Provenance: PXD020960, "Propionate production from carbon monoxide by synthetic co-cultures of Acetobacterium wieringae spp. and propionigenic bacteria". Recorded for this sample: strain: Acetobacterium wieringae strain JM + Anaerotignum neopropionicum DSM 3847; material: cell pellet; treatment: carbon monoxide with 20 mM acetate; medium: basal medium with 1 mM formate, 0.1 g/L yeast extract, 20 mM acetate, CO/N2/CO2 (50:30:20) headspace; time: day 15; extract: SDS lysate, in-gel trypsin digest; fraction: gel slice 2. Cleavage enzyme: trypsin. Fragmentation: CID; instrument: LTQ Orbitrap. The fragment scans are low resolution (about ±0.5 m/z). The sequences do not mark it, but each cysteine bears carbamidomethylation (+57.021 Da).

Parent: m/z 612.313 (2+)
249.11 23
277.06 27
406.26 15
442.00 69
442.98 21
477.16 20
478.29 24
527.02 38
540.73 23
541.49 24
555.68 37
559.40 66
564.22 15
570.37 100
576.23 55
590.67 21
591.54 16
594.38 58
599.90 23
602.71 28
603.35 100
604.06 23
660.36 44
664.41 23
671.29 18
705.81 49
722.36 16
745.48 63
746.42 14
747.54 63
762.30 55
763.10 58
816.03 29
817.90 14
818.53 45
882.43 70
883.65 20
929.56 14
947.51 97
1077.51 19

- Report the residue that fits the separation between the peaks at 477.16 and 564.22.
  The interval measures 87.06 and matches serine (S), residue mass 87.03.

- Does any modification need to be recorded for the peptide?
  No, none to report.

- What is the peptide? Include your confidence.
  * LYEASGTNIQK, 90%

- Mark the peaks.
  249.11 (a2) | 277.06 (b2) | 406.26 (b3) | 477.16 (b4) | 555.68 (y10++) | 564.22 (b5) | 660.36 (y6) | 722.36 (b7) | 747.54 (y7) | 818.53 (y8) | 929.56 (y9-H2O) | 947.51 (y9) | 1077.51 (b10)

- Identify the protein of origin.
  V-type ATP synthase alpha chain (ntpA, A0A136WD36, Anaerotignum neopropionicum), residues 94 to 104.

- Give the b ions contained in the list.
  b2, b3, b4, b5, b7 and b10.